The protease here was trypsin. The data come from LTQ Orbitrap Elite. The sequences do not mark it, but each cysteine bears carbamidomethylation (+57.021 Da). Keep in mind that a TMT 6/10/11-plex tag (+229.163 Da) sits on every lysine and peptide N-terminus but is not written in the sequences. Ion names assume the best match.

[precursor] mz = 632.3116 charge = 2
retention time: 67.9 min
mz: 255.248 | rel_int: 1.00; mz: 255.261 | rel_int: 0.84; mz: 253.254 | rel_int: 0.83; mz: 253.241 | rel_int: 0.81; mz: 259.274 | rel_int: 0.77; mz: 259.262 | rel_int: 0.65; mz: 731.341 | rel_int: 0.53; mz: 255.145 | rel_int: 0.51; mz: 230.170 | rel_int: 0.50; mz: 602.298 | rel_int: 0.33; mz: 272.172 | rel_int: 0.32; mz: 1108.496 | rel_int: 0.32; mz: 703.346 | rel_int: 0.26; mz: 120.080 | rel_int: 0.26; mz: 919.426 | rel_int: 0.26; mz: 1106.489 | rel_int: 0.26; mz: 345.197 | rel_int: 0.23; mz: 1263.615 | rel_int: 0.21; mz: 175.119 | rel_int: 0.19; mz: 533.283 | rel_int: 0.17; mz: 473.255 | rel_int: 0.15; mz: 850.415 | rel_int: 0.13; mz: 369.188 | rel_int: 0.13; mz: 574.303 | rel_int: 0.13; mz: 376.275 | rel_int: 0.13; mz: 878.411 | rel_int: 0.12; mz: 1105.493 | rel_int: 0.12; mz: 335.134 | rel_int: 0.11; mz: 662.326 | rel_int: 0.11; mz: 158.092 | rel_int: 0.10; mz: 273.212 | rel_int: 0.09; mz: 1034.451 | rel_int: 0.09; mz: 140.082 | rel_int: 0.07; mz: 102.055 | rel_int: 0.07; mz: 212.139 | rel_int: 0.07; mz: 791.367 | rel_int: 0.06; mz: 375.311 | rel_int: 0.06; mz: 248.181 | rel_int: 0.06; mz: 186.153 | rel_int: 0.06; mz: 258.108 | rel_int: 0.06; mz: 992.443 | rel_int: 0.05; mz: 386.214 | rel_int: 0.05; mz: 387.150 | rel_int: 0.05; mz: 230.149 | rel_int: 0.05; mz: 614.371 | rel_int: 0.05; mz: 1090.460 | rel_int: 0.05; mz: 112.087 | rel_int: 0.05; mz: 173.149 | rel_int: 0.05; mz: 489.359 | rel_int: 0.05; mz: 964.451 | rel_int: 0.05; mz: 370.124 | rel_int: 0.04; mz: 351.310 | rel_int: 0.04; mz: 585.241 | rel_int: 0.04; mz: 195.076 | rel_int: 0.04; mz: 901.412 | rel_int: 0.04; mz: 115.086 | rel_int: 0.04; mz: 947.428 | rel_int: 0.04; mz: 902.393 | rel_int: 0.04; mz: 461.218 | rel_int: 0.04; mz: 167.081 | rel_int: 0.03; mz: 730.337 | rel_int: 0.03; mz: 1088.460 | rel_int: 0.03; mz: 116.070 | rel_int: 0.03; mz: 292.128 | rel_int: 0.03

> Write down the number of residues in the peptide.
Residues: 8.

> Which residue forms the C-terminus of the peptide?
The residue is arginine (R).

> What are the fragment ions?
y1 175.12, y2 272.17, y3 386.21, y4 533.28, y5 662.33, y6 791.37, y7 919.43, b1 345.20, b2 473.26, b3 602.30, b4 731.34, b5 878.41, b6 992.44, y1-NH3 158.09, y2-NH3 255.15, y3-NH3 369.19, y7-H2O 901.41, y7-NH3 902.39, a3 574.30, a4 703.35, a5 850.42, a6 964.45, precursor 1263.62, internal QEE 387.15, imm(E) 102.06, imm(R-NH3) 112.09, imm(F) 120.08, intact tag 230.17

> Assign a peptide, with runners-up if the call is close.
DQEEFNPR (confidence 99%)

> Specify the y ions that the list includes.
y1, y2, y3, y4, y5, y6 and y7.

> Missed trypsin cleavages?
It has none.

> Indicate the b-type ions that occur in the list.
b1, b2, b3, b4, b5 and b6.